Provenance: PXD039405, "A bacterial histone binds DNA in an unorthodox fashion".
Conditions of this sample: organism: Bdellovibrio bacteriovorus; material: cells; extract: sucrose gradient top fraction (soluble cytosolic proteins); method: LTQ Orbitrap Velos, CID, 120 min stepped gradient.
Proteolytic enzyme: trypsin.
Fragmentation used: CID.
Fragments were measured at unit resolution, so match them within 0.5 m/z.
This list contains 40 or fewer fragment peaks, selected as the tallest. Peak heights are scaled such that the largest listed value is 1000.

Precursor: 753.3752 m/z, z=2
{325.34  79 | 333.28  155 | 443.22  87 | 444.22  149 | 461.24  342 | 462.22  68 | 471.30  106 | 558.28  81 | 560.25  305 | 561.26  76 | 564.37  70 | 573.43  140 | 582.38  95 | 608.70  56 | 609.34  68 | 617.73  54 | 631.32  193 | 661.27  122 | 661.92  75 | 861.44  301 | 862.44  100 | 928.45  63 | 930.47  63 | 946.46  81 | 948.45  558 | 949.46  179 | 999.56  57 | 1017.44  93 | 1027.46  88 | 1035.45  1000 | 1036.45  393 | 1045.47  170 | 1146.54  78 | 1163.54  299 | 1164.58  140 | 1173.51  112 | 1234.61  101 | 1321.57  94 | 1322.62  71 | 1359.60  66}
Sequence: ALSAQSSETAVQGEK 0.99
Modified residues: none | Monoisotopic mass: 1504.7369 Da | Bond coverage: 11 of 14 | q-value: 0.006 | Precursor neutral mass: 1504.736 Da | Termini: one end was not made by the enzyme
Ion assignments:
1035.45: y10
948.45: y9
1036.45: y10 isotope
461.24: y4
560.25: y5
861.44: y8
1163.54: y11
631.32: y6
949.46: y9 isotope
1045.47: b11
333.28: y3
444.22: y4-17
1164.58: y11 isotope
573.43: y11-18^2+
661.27: y13^2+
1173.51: b12
471.30: b5
1234.61: y12
862.44: y8 isotope
582.38: y11^2+
1321.57: y13
1017.44: y10-18
1027.46: b11-18
443.22: a5 or y4-18
558.28: b6
946.46: b10
325.34: b4-18
1146.54: y11-17
561.26: y5 isotope
1322.62: y13 isotope
462.22: y4 isotope
1359.60: b14
930.47: y9-18
928.45: b10-18
608.70: y12-18^2+
617.73: y12^2+